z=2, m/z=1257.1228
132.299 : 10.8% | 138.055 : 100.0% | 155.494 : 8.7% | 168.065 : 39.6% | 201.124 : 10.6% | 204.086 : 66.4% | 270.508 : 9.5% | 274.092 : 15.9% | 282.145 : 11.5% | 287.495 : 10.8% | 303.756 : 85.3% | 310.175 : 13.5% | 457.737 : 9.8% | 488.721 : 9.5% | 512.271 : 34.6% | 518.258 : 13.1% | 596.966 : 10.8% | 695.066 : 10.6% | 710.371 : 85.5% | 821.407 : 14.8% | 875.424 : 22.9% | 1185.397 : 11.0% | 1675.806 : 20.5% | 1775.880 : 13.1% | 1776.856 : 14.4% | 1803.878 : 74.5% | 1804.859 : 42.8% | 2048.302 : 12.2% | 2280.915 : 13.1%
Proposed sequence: DLLFRDDTQC(cam)LANLQPTTTYK, probable, 90%
Modified residues: carbamidomethylation on C10 | Explained intensity: 36% | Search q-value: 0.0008 | Observed mass: 2512.231 Da
Annotated peaks:
132.299 : 10.8% "n/a" | 138.055 : 100.0% "n/a" | 155.494 : 8.7% "n/a" | 168.065 : 39.6% "n/a" | 201.124 : 10.6% "a2" | 204.086 : 66.4% "n/a" | 270.508 : 9.5% "n/a" | 274.092 : 15.9% "n/a" | 282.145 : 11.5% "n/a" | 287.495 : 10.8% "n/a" | 303.756 : 85.3% "n/a" | 310.175 : 13.5% "y2" | 457.737 : 9.8% "n/a" | 488.721 : 9.5% "n/a" | 512.271 : 34.6% "y4" | 518.258 : 13.1% "n/a" | 596.966 : 10.8% "n/a" | 695.066 : 10.6% "n/a" | 710.371 : 85.5% "y6" | 821.407 : 14.8% "y7-NH3" | 875.424 : 22.9% "b7" | 1185.397 : 11.0% "n/a" | 1675.806 : 20.5% "b14" | 1775.880 : 13.1% "a15" | 1776.856 : 14.4% "n/a" | 1803.878 : 74.5% "b15" | 1804.859 : 42.8% "n/a" | 2048.302 : 12.2% "n/a" | 2280.915 : 13.1% "n/a"

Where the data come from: The origin of the sample is Equus caballus. Sample conditions: material: dental pulp of cheek tooth; extract: guanidine hydrochloride extract. Protease used: trypsin. What were the spectra measured on? Q Exactive HF.